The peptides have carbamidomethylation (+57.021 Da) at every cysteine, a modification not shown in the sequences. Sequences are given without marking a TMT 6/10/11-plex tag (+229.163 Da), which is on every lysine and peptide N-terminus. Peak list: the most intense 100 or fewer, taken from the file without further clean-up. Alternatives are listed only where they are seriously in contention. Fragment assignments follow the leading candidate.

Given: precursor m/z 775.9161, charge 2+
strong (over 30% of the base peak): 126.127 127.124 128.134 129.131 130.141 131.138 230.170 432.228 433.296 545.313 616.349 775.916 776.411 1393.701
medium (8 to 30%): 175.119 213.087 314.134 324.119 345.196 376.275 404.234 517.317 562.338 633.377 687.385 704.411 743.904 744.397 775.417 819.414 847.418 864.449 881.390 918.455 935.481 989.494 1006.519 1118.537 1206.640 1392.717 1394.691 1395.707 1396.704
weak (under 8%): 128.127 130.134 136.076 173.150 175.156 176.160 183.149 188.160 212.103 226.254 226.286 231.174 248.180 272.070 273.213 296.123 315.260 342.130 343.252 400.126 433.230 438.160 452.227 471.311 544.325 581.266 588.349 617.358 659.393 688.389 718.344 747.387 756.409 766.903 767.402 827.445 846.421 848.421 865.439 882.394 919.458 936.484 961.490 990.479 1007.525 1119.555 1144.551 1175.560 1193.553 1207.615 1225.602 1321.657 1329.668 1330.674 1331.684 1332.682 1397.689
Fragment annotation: 130.141 tag reporter, 129.131 tag reporter, 128.134 tag reporter, 775.916 precursor(2+), 127.124 tag reporter, 126.127 tag reporter, 131.138 tag reporter, 230.170 whole tag, 776.411 precursor(2+) isotope, 433.296 y2, 616.349 b4, 545.313 b3, 432.228 b2, 345.196 b1, 687.385 b5, 847.418 b6, 935.481 y7, 1006.519 y8, 864.449 y6, 704.411 y5, 918.455 b7, 633.377 y4, 517.317 a3, 562.338 y3, 1118.537 b9, 1206.640 y10, 404.234 a2, 376.275 y1, 989.494 b8, 617.358 b4 isotope, 130.134 tag reporter, 848.421 b6 isotope, 128.127 tag reporter, 767.402 precursor-NH3(2+), 231.174 whole tag isotope, 766.903 precursor-H2O(2+), 1007.525 y8 isotope, 688.389 b5 isotope, 919.458 b7 isotope, 936.484 y7 isotope, 1175.560 b10, 433.230 b2 isotope, 659.393 a5, 544.325 y3-H2O
Call: DSLAACAAEGK - high
PTMs: only the fixed ones
Elemental formula: C59[13C]8H113N15[15N]2O22S
Monoisotopic mass: 1549.8176 Da
Intensity explained: 74%
Bonds covered: 10 of 10
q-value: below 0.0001
Species: Homo sapiens
Order not shown by the fragments: none

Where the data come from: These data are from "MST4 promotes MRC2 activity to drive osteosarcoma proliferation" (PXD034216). Material from Homo sapiens was analysed. Conditions of this sample: strain: SaOS-2; material: osteosarcoma cells; tmt mix: MST4 overexpression and empty vector control, three replicates each. Peptides were produced with trypsin as the protease. Instrument and fragmentation method: Orbitrap Fusion, HCD.